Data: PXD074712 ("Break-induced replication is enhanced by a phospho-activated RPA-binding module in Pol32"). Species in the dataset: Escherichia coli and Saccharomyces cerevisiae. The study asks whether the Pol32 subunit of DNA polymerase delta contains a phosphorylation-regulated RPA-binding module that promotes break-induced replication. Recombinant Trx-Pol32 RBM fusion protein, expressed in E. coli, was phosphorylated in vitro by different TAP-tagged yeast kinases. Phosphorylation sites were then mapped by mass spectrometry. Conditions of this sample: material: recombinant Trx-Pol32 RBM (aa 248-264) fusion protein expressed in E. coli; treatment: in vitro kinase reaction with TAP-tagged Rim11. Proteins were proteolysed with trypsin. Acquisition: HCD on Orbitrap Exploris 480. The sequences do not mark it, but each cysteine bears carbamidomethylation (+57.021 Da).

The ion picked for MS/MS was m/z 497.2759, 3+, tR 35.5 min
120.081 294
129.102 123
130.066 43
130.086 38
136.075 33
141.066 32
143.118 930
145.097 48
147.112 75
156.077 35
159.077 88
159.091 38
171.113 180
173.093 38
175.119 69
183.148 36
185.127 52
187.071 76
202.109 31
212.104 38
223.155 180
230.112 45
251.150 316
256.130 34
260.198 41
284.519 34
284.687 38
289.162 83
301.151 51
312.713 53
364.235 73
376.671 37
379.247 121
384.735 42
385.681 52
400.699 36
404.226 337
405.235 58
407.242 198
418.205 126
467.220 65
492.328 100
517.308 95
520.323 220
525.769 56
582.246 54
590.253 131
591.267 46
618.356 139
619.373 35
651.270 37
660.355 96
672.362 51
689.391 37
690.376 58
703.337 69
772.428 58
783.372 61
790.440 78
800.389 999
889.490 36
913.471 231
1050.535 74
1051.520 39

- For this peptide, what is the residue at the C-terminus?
  Arginine (R)

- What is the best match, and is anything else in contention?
  AVGVLHLPLGDENR
Reliability: confident, 99%

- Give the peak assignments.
  175.119 y1 +R, 289.162 y2 +N, 418.205 y3 +E, 590.253 y5 +GD, 703.337 y6 +L, 800.389 y7 +P, 400.699 y7++, 913.471 y8 +L, 1050.535 y9 +H, 525.769 y9++, 660.355 y12++ +GVL, 171.113 b2 +AV, 143.118 a2, 223.155 internal LH-CO, 251.150 internal LH, 364.235 internal LHL, 407.242 internal GVLH
Likely co-fragmented peptide: GETQALVTATLGTAR (3+), giving 187.071 b2, 404.226 y4, 517.308 y5, 618.356 y6, 689.391 y7, 790.440 y8